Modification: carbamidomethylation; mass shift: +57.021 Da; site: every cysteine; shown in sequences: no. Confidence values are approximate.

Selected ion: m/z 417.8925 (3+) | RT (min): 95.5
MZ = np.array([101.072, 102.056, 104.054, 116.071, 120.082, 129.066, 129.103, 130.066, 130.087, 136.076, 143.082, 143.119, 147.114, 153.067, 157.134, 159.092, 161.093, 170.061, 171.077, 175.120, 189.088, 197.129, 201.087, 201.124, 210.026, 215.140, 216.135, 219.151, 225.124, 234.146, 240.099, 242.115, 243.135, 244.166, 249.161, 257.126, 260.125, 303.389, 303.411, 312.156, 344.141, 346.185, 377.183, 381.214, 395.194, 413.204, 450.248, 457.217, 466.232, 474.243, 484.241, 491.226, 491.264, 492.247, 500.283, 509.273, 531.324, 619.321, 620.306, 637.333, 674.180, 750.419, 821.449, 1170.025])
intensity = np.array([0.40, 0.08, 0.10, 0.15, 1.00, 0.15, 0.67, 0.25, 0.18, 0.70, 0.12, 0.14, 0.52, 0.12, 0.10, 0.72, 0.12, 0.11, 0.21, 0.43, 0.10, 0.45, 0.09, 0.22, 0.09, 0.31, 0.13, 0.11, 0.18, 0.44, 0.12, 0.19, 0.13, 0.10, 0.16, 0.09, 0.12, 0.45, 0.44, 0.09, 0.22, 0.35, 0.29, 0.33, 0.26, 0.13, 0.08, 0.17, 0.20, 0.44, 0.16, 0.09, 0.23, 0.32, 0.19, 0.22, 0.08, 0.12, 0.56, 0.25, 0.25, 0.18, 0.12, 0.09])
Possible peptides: {"ELSTALQQFSK": "confident"}
PTMs: none; Molecular formula: C55H90N14O19; Intensity explained: 46%; Cleavages seen: 8 of 10; Organism: Drosophila melanogaster; Residues the ladder does not order: E1-L2, S3-T4
Fragment matches:
immonium F	120.082
y1-H2O	129.103
y5-NH3	620.306
y1	147.114
y2	234.146
immonium Q	101.072
y3	381.214
y4-NH3	492.247
a2	215.140
y5	637.333
y4-H2O	491.264
y4	509.273
int STA-H2O	242.115
b2-H2O	225.124
y1-NH3	130.087
y6	750.419
b5-H2O	484.241
b2	243.135
y2-H2O	216.135
b4-H2O	413.204
y7	821.449
int STA	260.125
y5-H2O	619.321
b3-H2O	312.156
int QQFS	491.226
a1	102.056

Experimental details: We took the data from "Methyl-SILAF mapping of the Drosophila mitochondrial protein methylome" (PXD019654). Sample from Drosophila melanogaster. Protein digestion was performed with trypsin. The peptide ions were fragmented by HCD.